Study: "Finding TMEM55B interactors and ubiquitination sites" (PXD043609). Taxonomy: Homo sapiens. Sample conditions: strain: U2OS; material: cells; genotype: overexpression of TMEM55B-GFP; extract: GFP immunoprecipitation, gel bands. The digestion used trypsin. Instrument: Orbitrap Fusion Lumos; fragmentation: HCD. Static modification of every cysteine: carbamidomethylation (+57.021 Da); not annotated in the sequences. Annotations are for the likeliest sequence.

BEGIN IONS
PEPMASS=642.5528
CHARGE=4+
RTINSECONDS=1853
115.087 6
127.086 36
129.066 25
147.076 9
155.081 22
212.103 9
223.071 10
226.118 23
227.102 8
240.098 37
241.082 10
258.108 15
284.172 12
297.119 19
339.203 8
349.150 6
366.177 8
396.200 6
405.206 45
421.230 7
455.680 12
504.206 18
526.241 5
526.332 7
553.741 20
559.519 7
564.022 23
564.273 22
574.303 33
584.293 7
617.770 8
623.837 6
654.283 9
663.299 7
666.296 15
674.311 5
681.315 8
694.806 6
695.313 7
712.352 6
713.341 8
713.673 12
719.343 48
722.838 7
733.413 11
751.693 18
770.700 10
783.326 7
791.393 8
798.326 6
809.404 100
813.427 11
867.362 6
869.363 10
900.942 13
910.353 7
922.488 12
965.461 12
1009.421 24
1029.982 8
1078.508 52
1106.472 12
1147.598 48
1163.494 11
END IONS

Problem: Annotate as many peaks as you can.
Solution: 284.172 -> y2, 421.230 -> y3, 584.293 -> y4, 712.352 -> y5, 809.404 -> y6, 405.206 -> y6(2+), 922.488 -> y7, 1147.598 -> y9, 574.303 -> y9(2+), 623.837 -> y10(2+), 900.942 -> y16(2+), 965.461 -> y17(2+), 1029.982 -> y18(2+), 1078.508 -> y19(2+), 719.343 -> y19(3+), 751.693 -> y20(3+), 564.022 -> y20(4+), 770.700 -> y21(3+), 258.108 -> b2, 791.393 -> y13-H2O(2+), 240.098 -> b2-H2O, 241.082 -> b2-NH3, 297.119 -> b3-H2O, 127.086 -> internal GP-CO, 155.081 -> internal GP, 226.118 -> internal PQ, 227.102 -> internal PE, 339.203 -> internal PQL, 366.177 -> internal HEV, 526.241 -> internal PQYH, 663.299 -> internal PQYHH, 564.273 -> y20(4+) M+1

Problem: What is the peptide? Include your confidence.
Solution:
  EQGPPEEGSGSHEVPQLPQYHHK, probability 0.99